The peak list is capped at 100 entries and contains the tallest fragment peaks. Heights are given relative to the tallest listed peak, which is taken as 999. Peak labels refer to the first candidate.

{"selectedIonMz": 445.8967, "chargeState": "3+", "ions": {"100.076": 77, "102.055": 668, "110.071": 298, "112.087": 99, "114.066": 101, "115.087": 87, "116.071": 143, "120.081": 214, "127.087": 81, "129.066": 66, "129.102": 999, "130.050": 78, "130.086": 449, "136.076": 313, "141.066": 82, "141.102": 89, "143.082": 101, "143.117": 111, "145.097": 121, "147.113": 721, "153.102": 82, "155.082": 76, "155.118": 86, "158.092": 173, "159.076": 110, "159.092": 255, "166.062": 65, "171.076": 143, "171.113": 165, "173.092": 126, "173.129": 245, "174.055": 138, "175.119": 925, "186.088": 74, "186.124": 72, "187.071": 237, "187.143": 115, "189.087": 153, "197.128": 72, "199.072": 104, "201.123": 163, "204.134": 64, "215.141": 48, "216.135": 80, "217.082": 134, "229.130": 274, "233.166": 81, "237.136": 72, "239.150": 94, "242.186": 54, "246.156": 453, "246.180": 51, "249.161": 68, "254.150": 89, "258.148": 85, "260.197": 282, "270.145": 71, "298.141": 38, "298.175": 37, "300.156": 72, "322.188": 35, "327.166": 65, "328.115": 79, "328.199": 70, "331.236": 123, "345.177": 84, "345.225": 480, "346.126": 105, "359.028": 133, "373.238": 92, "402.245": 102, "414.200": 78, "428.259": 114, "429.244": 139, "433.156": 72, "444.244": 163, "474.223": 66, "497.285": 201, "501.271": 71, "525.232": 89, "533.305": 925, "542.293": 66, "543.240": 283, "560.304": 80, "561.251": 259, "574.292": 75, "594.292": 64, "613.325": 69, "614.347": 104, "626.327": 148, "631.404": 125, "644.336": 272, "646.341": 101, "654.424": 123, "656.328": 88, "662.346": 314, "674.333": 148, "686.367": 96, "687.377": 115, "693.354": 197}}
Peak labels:
102.055 imm(E)
112.087 imm(R-NH3)
158.092 y1-NH3
173.092 b3++
175.119 y1
216.135 b2
229.130 y2-NH3
246.156 y2
258.148 y5-H2O++
327.166 b3-H2O
328.115 int. SEE-H2O
328.199 y3-NH3
345.177 b3
345.225 y3
346.126 int. SEE
428.259 y4-H2O
429.244 y4-NH3
433.156 int. SEES
474.223 b4
533.305 y5
543.240 b5-H2O
561.251 b5
644.336 y6-H2O
646.341 a6
656.328 b6-H2O
662.346 y6
674.333 b6
Ranking:
* KSEESLESTVAR, probability 0.99
Mods: none
Formula: C54H94N16O23
Monoisotopic mass: 1334.6678 Da
Precursor mass error: +0.4 ppm
Explained intensity: 39%
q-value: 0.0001
Precursor neutral mass: 1334.668 Da
Residues the ladder does not order: K1-S2, S8-T9

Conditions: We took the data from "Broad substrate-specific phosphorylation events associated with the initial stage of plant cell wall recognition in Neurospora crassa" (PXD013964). This one is from Neurospora crassa. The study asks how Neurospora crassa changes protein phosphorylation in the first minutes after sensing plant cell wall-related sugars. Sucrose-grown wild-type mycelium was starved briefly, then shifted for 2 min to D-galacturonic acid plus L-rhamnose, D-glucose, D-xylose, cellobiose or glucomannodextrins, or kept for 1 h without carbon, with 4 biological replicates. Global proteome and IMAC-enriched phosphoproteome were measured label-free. Experimental condition: strain: FGSC 2489; genotype: wild type; medium: Vogel's salts, pre-grown on 2% sucrose; treatment: glucomannodextrins; dose: 2 mM; time: 2 minute. Protein digestion was performed with trypsin. Acquisition was done on Q Exactive.